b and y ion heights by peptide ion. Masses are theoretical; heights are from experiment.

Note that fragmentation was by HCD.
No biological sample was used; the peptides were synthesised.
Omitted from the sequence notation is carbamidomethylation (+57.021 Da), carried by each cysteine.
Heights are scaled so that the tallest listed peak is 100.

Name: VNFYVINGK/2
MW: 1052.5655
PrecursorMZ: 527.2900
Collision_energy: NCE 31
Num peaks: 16
147.11 100 y1
204.13 7 y2
214.12 22 b2
318.18 13 y3
347.20 7 y6^2+
361.19 4 b3
431.26 12 y4
524.25 4 b4
530.33 15 y5
623.32 1 b5
693.39 14 y6
736.40 1 b6
840.46 11 y7
850.45 2 b7
907.47 1 b8
954.50 4 y8

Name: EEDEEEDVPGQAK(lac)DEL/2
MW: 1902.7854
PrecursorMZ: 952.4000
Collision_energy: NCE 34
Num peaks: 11
132.10 2 y1
259.09 22 b2
374.12 35 b3
503.16 18 b4
576.29 6 y4
632.20 5 b5
761.25 4 b6
876.27 9 b7
929.46 100 y8
975.34 4 b8
1028.53 4 y9

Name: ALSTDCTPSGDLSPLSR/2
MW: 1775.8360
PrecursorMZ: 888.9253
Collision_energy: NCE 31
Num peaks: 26
175.12 12 y1
185.13 18 b2
262.15 6 y2
272.16 5 b3
375.24 1 y3
472.29 27 y4
488.24 7 b5
514.77 6 y10^2+
559.32 14 y5
565.30 5 y11^2+
648.27 3 b6
672.40 13 y6
749.31 2 b7
787.43 3 y7
796.86 3 y15^2+
844.45 8 y8
846.37 1 b8
931.48 5 y9
1028.54 100 y10
1105.45 1 b11
1129.58 19 y11
1289.62 9 y12
1305.56 1 b13
1404.64 9 y13
1505.69 3 y14
1592.72 2 y15

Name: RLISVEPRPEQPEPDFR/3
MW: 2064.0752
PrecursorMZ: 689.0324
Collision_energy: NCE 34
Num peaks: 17
175.12 22 y1
322.19 97 y2
470.31 1 b4
476.29 5 b8^2+
534.27 8 y4
569.38 2 b5
589.34 7 b10^2+
653.37 3 b11^2+
684.34 40 y11^2+
698.42 31 b6
760.36 5 y6
766.41 13 b13^2+
841.91 3 y14^2+
872.45 100 b15^2+
898.45 3 y15^2+
954.99 4 y16^2+
1114.52 8 y9

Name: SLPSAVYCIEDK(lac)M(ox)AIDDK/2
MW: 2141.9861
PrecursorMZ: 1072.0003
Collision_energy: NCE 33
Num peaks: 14
147.11 100 y1
201.12 57 b2
262.14 66 y2
298.18 20 b3
377.17 84 y3
456.25 25 b5
490.25 31 y4
561.29 56 y5
708.32 37 y6
908.44 45 y7
1023.47 42 y8
1152.51 76 y9
1265.59 43 y10
1582.71 63 b13

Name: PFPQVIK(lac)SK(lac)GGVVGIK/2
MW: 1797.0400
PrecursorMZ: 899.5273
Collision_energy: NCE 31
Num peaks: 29
147.11 81 y1
245.13 94 b2
260.20 9 y2
317.22 50 y3
342.18 22 b3
415.26 2 y8^2+
416.29 39 y4
470.24 29 b4
515.36 13 y5
569.31 39 b5
572.38 12 y6
585.33 8 b9^2+
615.38 8 y11^2+
629.40 55 y7
642.35 15 b11^2+
664.91 3 y12^2+
682.39 12 b6
777.47 41 y14^2+
826.47 6 b15^2+
829.51 34 y8
851.00 8 y15^2+
916.55 78 y9
1116.66 55 y10
1169.66 10 b9
1226.68 2 b10
1229.75 100 y11
1328.81 49 y12
1456.87 1 y13
1553.93 9 y14

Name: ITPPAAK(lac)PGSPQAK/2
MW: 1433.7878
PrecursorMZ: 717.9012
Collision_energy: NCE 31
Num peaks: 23
147.11 4 y1
215.14 3 b2
218.15 5 y2
312.19 1 b3
342.69 1 y7^2+
409.24 1 b4
442.75 2 y8^2+
443.26 4 y4
513.78 1 y10^2+
530.29 1 y5
551.32 1 b6
562.31 11 y11^2+
587.31 1 y6
610.84 100 y12^2+
661.36 1 y13^2+
684.37 17 y7
751.43 2 b7
884.48 2 y8
955.52 3 y9
992.54 1 b10
1026.56 2 y10
1123.61 6 y11
1220.66 3 y12

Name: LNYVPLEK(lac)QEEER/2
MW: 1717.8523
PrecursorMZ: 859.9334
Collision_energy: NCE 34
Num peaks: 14
175.12 8 y1
228.13 48 b2
304.16 3 y2
391.20 30 b3
433.20 3 y3
562.25 2 y4
615.30 9 y9^2+
690.31 3 y5
890.42 8 y6
1019.46 8 y7
1132.55 5 y8
1229.60 100 y9
1328.67 6 y10
1491.73 3 y11

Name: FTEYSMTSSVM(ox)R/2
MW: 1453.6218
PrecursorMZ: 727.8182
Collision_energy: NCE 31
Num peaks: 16
175.12 100 y1
249.12 10 b2
322.15 4 y2
348.67 4 y6^2+
378.17 9 b3
421.22 7 y3
508.25 4 y4
595.29 9 y5
628.26 1 b5
696.33 19 y6
827.38 10 y7
914.41 21 y8
947.38 2 b8
1034.41 7 b9
1077.47 6 y9
1206.51 8 y10

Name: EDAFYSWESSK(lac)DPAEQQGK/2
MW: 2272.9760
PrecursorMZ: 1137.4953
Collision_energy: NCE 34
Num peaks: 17
204.13 10 y2
245.08 13 b2
316.11 33 b3
332.19 12 y3
460.25 10 y4
463.18 7 b4
589.29 12 y5
626.25 3 b5
660.33 3 y6
757.38 100 y7
872.41 18 y8
1072.53 7 y9
1159.56 12 y10
1246.59 21 y11
1375.63 13 y12
1561.71 9 y13
1648.74 8 y14

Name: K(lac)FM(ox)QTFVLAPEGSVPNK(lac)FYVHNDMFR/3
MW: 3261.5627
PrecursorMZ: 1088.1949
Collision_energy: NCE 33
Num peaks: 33
175.12 14 y1
322.19 3 y2
348.19 31 b2
410.18 4 y6^2+
453.23 22 y3
495.23 21 b3
568.25 5 y4
623.29 11 b4
682.30 16 y5
714.84 3 y10^2+
724.33 9 b5
771.86 3 y11^2+
819.36 41 y6
820.39 49 y12^2+
869.92 4 y13^2+
871.40 6 b6
913.44 2 y14^2+
918.43 20 y7
941.95 6 y15^2+
970.47 8 b7
1006.47 2 y16^2+
1055.00 35 y17^2+
1081.49 33 y8
1090.52 8 y18^2+
1154.59 6 b9
1196.59 2 y20^2+
1228.56 25 y9
1428.67 12 y10
1542.72 9 y11
1544.73 3 b25^2+
1639.77 100 y12
1738.84 4 y13
1825.87 2 y14

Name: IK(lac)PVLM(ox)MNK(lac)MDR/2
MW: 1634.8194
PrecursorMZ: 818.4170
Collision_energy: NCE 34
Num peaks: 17
175.12 23 y1
290.15 4 y2
314.21 43 b2
411.26 1 b3
421.19 5 y3
507.21 1 y7^2+
510.33 3 b4
563.76 5 y8^2+
621.30 5 y4
661.82 33 y10^2+
735.35 11 y5
761.87 4 y11^2+
866.39 24 y6
1013.42 22 y7
1126.51 35 y8
1225.57 9 y9
1322.63 100 y10

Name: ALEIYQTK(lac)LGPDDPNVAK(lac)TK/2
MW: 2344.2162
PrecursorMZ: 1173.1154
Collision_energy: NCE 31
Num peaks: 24
147.11 2 y1
185.13 14 b2
248.16 35 y2
314.17 56 b3
427.26 28 b4
448.28 24 y3
519.31 31 y4
590.32 17 b5
607.31 3 y11^2+
618.38 2 y5
701.37 3 b12^2+
718.38 17 b6
732.43 7 y6
829.48 72 y7
864.43 3 b15^2+
944.50 17 y8
1019.54 19 b8
1132.62 12 b9
1156.58 37 y10
1189.65 2 b10
1213.61 100 y11
1326.69 19 y12
1526.81 11 y13
1627.85 7 y14

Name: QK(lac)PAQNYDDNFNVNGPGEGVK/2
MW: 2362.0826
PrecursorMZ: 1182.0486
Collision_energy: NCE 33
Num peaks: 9
147.11 25 y1
303.20 36 y3
329.18 73 b2
586.32 89 y6
643.34 100 y7
757.38 93 y8
970.50 45 y10
1461.66 49 y14
1624.72 35 y15